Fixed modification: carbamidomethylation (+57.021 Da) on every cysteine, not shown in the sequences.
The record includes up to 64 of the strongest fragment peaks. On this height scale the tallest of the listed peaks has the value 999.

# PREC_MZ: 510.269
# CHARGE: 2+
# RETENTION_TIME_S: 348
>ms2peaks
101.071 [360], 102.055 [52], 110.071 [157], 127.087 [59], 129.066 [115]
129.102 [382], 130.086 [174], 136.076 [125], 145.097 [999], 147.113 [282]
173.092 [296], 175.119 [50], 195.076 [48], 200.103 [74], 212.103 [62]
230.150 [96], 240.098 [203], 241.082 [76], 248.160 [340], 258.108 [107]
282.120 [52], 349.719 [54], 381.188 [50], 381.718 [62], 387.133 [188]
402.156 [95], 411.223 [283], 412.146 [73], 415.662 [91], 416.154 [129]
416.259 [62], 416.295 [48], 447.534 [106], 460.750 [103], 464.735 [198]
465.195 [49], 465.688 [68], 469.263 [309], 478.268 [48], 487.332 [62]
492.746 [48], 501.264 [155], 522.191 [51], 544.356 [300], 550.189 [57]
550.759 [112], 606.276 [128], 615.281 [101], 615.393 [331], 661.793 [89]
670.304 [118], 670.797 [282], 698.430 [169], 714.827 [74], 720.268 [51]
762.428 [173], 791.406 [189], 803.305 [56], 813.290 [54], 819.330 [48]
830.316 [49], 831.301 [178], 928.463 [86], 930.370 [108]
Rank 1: EQM[+15.9949]AGALRK
Chance of being right: 0.99
Molecular formula: C41H74N14O14S
Share of listed intensity explained: 36%
Backbone bonds with an ion: 6 of 8
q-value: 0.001
Source protein: KN motif and ankyrin repeat domain-containing protein 2 (KANK2, Q63ZY3)
Residues: 190-198
Order not shown by the fragments: E1-Q2, L7-R8
Marked peaks:
101.071	imm(Q)
102.055	a1
129.102	y1-18
130.086	y1-17
147.113	y1
200.103	int(AGA)
240.098	b2-18
241.082	b2-17
258.108	b2
349.719	y7-64^2+
381.718	y7^2+
387.133	b3-18
416.295	y3
478.268	prec-64^2+
487.332	y4
501.264	prec-18^2+
544.356	y5
615.393	y6
698.430	y7-64
762.428	y7

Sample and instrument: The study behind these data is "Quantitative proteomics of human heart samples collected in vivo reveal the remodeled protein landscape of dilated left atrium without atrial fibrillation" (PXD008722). Organism of origin: Homo sapiens. Experimental condition: material: right atrium biopsy; clinical group: mitral valve regurgitation; fraction: 7. Proteins were subjected to digestion with trypsin. Spectra were acquired by HCD fragmentation; the instrument was Q Exactive.